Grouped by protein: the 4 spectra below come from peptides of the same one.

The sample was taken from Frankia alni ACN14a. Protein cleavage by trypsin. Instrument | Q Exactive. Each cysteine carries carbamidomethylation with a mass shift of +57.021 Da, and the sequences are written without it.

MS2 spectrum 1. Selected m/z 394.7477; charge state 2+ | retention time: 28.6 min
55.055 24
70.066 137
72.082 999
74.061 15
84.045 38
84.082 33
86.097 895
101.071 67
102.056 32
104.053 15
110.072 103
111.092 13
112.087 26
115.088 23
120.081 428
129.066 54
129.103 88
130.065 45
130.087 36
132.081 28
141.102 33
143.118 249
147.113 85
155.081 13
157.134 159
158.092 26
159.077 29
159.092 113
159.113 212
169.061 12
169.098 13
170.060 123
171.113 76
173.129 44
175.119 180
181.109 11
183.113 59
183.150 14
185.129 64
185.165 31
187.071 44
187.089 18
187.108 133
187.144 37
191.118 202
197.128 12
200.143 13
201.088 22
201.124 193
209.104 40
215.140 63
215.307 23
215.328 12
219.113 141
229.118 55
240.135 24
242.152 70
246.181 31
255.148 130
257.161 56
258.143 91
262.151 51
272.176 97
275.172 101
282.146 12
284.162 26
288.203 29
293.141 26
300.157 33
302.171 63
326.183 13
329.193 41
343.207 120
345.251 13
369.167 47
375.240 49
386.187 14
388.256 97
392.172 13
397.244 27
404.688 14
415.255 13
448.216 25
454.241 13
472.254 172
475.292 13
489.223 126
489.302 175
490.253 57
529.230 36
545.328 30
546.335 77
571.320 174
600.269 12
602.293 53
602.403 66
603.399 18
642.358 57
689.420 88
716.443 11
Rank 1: VSITLQK, 99%
Peak labels:
72.082 → imm(V)
74.061 → imm(T)
84.045 → imm(Q-17)
84.082 → imm(K-17)
86.097 → imm(L/I)
101.071 → imm(Q)
129.103 → y1-18
130.087 → y1-17
147.113 → y1
159.113 → a2
169.098 → b2-18
187.108 → b2
257.161 → y2-18
258.143 → y2-17
275.172 → y2
284.162 → int. SIT-18
302.171 → int. SIT
388.256 → y3
415.255 → int. SITL
489.302 → y4
689.420 → y6

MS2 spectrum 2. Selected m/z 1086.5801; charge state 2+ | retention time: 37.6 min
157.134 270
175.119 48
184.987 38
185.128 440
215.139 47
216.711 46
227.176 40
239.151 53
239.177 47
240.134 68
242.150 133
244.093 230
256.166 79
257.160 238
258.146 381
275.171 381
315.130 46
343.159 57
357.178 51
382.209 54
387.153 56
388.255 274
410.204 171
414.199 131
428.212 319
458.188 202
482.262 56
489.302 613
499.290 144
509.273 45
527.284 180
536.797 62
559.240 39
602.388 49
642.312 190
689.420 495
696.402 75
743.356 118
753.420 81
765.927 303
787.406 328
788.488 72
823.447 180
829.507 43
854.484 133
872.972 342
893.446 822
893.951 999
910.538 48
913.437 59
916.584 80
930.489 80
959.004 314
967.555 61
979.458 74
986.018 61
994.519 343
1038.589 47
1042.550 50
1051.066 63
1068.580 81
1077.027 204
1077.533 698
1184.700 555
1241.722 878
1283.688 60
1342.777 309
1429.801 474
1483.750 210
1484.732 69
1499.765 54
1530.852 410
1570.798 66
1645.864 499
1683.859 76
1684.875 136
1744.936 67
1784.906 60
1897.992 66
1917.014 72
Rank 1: ALAGDVDTSTGPGNKVSITLQK, 99%
Peak labels:
157.134 → a2
185.128 → b2
215.139 → int. IT
242.150 → int. LQ
244.093 → int. AGD
256.166 → b3
257.160 → y2-18
258.146 → y2-17
275.171 → y2
343.159 → int. AGDV
357.178 → int. LAGD
387.153 → int. GDVD
388.255 → y3
410.204 → b5-18
428.212 → b5
489.302 → y4
499.290 → a6
509.273 → b6-18
527.284 → b6
602.388 → y5
642.312 → b7
689.420 → y6
743.356 → b8
765.927 → y15^2
788.488 → y7
823.447 → y16^2
872.972 → y17^2
913.437 → b10-18
916.584 → y8
930.489 → y18^2
959.004 → y19^2
986.018 → y20-17^2
994.519 → y20^2
1042.550 → y21-17^2
1051.066 → y21^2
1184.700 → y11
1241.722 → y12
1342.777 → y13
1429.801 → y14
1483.750 → b16
1530.852 → y15
1645.864 → y16
1683.859 → b18
1684.875 → b18 M+1
1744.936 → y17
1784.906 → b19
1897.992 → b20
1917.014 → y19

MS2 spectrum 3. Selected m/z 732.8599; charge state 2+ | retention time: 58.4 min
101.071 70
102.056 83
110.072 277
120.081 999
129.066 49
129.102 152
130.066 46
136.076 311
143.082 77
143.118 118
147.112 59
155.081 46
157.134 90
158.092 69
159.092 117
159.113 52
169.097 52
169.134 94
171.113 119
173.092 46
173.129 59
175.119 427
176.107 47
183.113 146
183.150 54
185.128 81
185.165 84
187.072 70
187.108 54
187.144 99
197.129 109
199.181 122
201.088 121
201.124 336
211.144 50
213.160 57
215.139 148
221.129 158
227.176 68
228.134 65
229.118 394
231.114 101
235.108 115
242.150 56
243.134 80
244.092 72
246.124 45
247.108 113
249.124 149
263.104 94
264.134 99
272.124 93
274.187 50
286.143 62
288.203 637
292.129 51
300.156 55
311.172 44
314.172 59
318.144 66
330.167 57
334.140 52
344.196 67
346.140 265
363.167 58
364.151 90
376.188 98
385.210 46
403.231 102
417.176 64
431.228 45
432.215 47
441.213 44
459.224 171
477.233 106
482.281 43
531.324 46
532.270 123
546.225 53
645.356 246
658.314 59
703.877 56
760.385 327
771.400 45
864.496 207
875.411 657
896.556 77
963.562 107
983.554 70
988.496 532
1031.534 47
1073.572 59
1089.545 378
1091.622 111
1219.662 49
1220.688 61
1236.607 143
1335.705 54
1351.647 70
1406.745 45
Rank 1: LDFTLDDIEDLR, 90%
Peak labels:
102.056 → imm(E)
120.081 → imm(F)
158.092 → y1-17
175.119 → y1
187.144 → int. TL-28
197.129 → int. TL-18
201.124 → a2
215.139 → int. TL
221.129 → int. FT-28
229.118 → b2
231.114 → int. FT-18
235.108 → int. DF-28
243.134 → int. IE
249.124 → int. FT
263.104 → int. DF
288.203 → y2
330.167 → int. TLD
346.140 → int. DFT-18
364.151 → int. DFT
376.188 → b3
403.231 → y3
459.224 → b4-18
477.233 → b4
532.270 → y4
645.356 → y5
760.385 → y6
875.411 → y7
988.496 → y8
1089.545 → y9
1236.607 → y10
1351.647 → y11

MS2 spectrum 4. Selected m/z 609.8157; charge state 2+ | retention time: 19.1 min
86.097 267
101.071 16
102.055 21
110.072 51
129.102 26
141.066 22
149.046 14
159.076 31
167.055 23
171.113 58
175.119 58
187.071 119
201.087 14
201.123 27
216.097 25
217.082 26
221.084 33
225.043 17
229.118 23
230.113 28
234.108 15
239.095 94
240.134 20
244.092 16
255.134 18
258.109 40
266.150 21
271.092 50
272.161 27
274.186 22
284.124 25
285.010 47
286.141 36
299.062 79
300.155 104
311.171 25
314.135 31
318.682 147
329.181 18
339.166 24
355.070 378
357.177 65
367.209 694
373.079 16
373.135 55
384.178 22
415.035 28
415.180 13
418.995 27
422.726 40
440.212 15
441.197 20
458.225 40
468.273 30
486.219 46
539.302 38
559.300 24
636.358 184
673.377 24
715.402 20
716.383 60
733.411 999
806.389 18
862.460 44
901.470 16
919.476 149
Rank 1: ADLGEPPAGHVR, 99%
Peak labels:
86.097 → imm(L/I)
102.055 → imm(E)
110.072 → imm(H)
159.076 → a2
171.113 → int. LG
175.119 → y1
187.071 → b2
201.123 → int. DL-28
229.118 → int. DL
266.150 → int. PPA
272.161 → a3
274.186 → y2
284.124 → int. GEP
286.141 → int. DLG
300.155 → b3
318.682 → y6^2
329.181 → a4
339.166 → b4-18
357.177 → b4
367.209 → y7^2
415.180 → int. DLGE
422.726 → y8-18^2
458.225 → a5
468.273 → y4
486.219 → b5
539.302 → y5
559.300 → int. PPAGHV
636.358 → y6
716.383 → y7-17
733.411 → y7
862.460 → y8
901.470 → y9-18
919.476 → y9

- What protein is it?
  Anti-sigma factor (Partial match) (rshA, Q0RD57).

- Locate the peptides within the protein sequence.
  LDFTLDDIEDLR (55-66), ALAGDVDTSTGPGNKVSITLQK (123-144), VSITLQK (138-144), ADLGEPPAGHVR (150-161).

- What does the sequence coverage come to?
  They account for 46 of the protein's 178 residues (26%).